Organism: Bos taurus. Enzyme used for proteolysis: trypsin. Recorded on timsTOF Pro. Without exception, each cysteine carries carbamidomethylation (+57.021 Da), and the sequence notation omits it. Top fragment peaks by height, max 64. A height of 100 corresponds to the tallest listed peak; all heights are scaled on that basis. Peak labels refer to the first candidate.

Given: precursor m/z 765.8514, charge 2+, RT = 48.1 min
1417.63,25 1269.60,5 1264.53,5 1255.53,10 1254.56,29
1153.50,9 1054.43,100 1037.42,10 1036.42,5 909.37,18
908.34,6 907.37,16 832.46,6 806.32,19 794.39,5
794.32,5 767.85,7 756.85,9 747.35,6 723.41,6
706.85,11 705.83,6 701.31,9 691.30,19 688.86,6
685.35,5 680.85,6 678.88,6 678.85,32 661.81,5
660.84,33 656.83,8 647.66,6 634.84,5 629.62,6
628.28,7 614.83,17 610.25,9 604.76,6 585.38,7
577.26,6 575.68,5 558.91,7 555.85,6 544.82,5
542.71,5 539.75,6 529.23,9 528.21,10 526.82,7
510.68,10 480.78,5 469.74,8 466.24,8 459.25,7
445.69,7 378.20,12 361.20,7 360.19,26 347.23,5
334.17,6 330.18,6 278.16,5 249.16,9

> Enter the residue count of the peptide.
A total of 12 residues.

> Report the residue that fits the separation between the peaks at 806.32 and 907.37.
A residue mass of 101.05, that of threonine (T), matches the observed gap of 101.05.

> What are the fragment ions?
y5 (691.30) | y6 +D (806.32) | y7 +T (907.37) | y8 +F (1054.43) | y9 +V (1153.50) | y9(2+) (577.26) | y10 +T (1254.56) | y11 +Y (1417.63) | b3 +LYT (378.20) | b10 (1269.60) | y8-18 (1036.42) | y8-17 (1037.42) | b3-18 (360.19) | b4-18 (459.25) | a2 (249.16) | p-18(2+) (756.85)

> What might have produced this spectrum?
LYTVFTDYEHDK - 99%

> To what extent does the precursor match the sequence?
m/z (calc) = 765.8592; error = -10.2 ppm.

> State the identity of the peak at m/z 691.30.
m/z 691.30 represents y5, namely the last 5 residues (YEHDK), charge 1+.